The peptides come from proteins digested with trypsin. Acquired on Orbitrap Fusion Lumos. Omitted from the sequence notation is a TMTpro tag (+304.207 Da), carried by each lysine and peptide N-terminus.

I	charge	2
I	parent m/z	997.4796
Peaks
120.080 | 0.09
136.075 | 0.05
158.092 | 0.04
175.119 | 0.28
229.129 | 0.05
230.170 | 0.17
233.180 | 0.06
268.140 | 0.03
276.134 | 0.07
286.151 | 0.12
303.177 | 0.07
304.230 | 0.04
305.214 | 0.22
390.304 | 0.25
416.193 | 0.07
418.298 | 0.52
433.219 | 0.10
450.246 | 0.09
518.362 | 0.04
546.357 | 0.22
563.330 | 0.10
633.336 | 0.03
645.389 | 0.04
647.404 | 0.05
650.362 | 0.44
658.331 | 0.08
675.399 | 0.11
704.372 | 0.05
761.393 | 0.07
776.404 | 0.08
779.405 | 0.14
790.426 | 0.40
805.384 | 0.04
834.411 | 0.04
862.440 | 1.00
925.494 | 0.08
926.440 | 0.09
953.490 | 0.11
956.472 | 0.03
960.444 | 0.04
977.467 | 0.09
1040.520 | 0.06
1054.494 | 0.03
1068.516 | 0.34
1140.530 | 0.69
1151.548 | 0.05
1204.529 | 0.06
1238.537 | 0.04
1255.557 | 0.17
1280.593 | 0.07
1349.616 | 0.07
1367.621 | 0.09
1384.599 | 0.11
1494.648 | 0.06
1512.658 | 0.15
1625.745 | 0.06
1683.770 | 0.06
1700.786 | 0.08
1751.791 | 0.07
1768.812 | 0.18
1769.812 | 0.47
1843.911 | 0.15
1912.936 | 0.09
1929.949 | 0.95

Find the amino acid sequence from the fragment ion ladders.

The precursor has m/z 997.4796 and charge 2+, which gives a neutral mass of 1992.945 Da.

Take water plus a proton (19.018) as the start and read the y series from the C-terminus:
y1 175.119: +156.101 = R
y2 303.177: +128.058 = Q
y3 450.246: +147.069 = F
y4 563.330: +113.084 = L/I
y5 650.362: +87.032 = S
y6 779.405: +129.043 = E
y7 926.440: +147.035 = M(+15.99)
y9 1204.529: +278.089 = a gap (could be D + Y, or F + M, or M + M(+15.99), in either order)
What is left from the last y ion to MH+: 789.42 = unidentified residues

b ions, from the N-terminus, starting at a proton (1.007):
b1 418.298: +417.291 = L/I with the terminal +304.21
b2 546.357: +128.059 = Q
b3 675.399: +129.042 = E
b4 790.426: +115.027 = D
b5 953.490: +163.064 = Y
b6 1068.516: +115.026 = D

Match: LQEDYDM(+15.99)ESLFQR, calculated mass 1992.942 Da. The mass differences alone cannot distinguish L from I.

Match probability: 0.99
Ions assigned: y7-CH4SO at 862.440, y9-CH4SO at 1140.530, b1 at 418.298, y5 at 650.362, b4 at 790.426, b6 at 1068.516, y1 at 175.119, a1 at 390.304, intact tag at 305.214, b2 at 546.357, y10-CH4SO at 1255.557, y12-CH4SO at 1512.658, y6 at 779.405, y2-NH3 at 286.151, b3 at 675.399, b5 at 953.490, y11-CH4SO at 1384.599, y4 at 563.330, y3-NH3 at 433.219, y3 at 450.246, Imm-F at 120.080, y8-CH4SO at 977.467, b9-CH4SO at 1367.621, y7 at 926.440, a5 at 925.494, y2 at 303.177, y6-H2O at 761.393, b8-CH4SO at 1280.593, a6 at 1040.520, y9 at 1204.529, a3 at 647.404, Imm-Y at 136.075, b7-CH4SO at 1151.548, a2 at 518.362, y1-NH3 at 158.092, y5-NH3 at 633.336